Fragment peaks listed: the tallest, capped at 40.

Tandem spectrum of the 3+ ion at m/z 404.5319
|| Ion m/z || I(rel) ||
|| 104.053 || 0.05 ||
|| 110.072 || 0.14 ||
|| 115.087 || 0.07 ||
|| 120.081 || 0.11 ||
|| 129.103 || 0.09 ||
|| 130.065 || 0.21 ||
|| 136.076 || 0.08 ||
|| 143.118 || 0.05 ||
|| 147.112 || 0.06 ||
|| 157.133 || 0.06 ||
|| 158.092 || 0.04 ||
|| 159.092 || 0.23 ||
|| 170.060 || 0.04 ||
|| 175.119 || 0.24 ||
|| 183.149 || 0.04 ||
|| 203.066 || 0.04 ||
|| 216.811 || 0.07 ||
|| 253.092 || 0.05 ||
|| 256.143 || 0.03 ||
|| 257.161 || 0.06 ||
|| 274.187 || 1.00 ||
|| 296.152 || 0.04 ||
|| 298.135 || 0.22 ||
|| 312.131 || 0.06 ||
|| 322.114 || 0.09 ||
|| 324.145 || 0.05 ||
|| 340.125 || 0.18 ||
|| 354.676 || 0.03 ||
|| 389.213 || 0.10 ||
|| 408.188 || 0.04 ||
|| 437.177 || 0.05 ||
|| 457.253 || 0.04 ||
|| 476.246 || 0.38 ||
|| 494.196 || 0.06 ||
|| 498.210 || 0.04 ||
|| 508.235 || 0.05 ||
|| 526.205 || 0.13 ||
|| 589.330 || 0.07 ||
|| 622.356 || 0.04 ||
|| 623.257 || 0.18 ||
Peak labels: y1 (175.119) | y2 (274.187) | y3 (389.213) | y4 (476.246) | y5 (589.330) | b2 (203.066) | b3 (340.125) | b4 (526.205) | b5 (623.257) | b5++ (312.131) | y1-NH3 (158.092) | y2-NH3 (257.161) | b3-H2O (322.114) | a4 (498.210) | int DH (253.092) | int HW-CO (296.152) | int HW (324.145) | immonium H (110.072) | immonium W (159.092)
Best candidate: SDHWPLSDVR
Confidence: 99%
Alternative assignments: none
Calculated mass: 1210.5731 Da | Mass error: +0.6 ppm | Intensity explained: 68% | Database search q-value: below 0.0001 | Taxon: Homo sapiens | Precursor neutral mass: 1210.574 Da | Residues whose order the peaks leave open: S1-D2

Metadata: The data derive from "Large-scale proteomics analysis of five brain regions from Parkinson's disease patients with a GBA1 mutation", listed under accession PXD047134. Sample organism: Homo sapiens. Sample details: material: brain tissue; clinical group: idiopathic Parkinson's disease. Peptides were generated by digestion with trypsin. Instrument and fragmentation method: Q Exactive HF, HCD.